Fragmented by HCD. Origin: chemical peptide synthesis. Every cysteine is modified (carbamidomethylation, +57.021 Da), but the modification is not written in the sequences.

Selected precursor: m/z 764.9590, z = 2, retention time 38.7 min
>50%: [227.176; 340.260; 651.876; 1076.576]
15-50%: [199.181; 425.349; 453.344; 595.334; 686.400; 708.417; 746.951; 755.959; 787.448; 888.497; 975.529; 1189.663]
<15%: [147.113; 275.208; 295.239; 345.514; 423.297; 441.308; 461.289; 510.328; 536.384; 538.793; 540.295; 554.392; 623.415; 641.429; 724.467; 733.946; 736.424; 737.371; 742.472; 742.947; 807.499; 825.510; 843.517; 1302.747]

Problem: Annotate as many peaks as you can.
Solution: 147.113 y1 +K; 275.208 y2 +K; 461.289 y3 +W; 686.400 y5 +PQ; 787.448 y6 +T; 888.497 y7 +T; 975.529 y8 +S; 1076.576 y9 +T; 538.793 y9^2+; 1189.663 y10 +I; 595.334 y10^2+; 1302.747 y11 +L; 651.876 y11^2+; 708.417 y12^2+ +L; 227.176 b2 +LL; 340.260 b3 +L; 453.344 b4 +I; 554.392 b5 +T; 641.429 b6 +S; 742.472 b7 +T; 843.517 b8 +T; 536.384 b5-H2O; 623.415 b6-H2O; 724.467 b7-H2O; 825.510 b8-H2O; 199.181 a2; 425.349 a4; 755.959 prec-H2O^2+; 441.308 int(LLIT); 540.295 int(PQWK)

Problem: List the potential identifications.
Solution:
1. LLLITSTTPQWKK (very high)